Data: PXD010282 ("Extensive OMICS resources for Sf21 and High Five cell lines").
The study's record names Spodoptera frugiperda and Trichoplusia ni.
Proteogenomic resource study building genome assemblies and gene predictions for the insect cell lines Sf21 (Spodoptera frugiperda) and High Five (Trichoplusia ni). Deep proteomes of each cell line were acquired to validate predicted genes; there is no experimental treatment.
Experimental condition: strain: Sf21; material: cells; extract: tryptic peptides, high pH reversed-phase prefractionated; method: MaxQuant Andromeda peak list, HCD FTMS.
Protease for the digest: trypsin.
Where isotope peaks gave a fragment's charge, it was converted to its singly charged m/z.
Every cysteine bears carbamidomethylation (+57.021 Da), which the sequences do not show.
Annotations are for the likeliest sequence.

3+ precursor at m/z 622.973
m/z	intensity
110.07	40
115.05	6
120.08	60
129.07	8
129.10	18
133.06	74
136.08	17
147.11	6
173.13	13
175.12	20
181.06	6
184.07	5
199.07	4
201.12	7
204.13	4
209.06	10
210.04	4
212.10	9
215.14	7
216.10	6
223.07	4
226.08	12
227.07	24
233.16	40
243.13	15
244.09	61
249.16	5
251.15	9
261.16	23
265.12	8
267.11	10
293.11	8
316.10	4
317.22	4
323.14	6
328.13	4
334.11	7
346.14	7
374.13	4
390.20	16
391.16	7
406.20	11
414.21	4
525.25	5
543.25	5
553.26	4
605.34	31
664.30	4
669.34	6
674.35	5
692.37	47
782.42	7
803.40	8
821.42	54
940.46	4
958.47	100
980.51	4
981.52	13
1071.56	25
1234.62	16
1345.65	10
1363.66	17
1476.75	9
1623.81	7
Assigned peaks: {"175.12": "y1 +R", "605.34": "y5", "692.37": "y6 +S", "821.42": "y7 +E", "958.47": "y8 +H", "1071.56": "y9 +L", "1234.62": "y10 +Y", "1363.66": "y11 +E", "1476.75": "y12 +I", "1623.81": "y13 +F", "244.09": "b2 +DQ", "391.16": "b3 +F", "803.40": "y7-H2O", "940.46": "y8-H2O", "1345.65": "y11-H2O", "226.08": "b2-H2O", "227.07": "b2-NH3", "374.13": "b3-NH3", "216.10": "a2", "215.14": "int. IE-CO", "233.16": "int. FI-CO", "243.13": "int. IE", "251.15": "int. LH", "261.16": "int. FI", "265.12": "int. EY-CO", "267.11": "int. HE", "293.11": "int. EY", "390.20": "int. FIE", "406.20": "int. IEY", "414.21": "int. YLH", "543.25": "int. EYLH", "553.26": "int. FIEY", "110.07": "Imm-H", "120.08": "Imm-F", "136.08": "Imm-Y"}
Match: DQFIEYLHESPAYVR, 0.99
Modifications: none | Formula: C86H123N21O26 | Intensity explained: 74% | Bond coverage: 10 of 14 | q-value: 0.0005 | Protein's organism: Spodoptera frugiperda | Observed mass: 1865.897 Da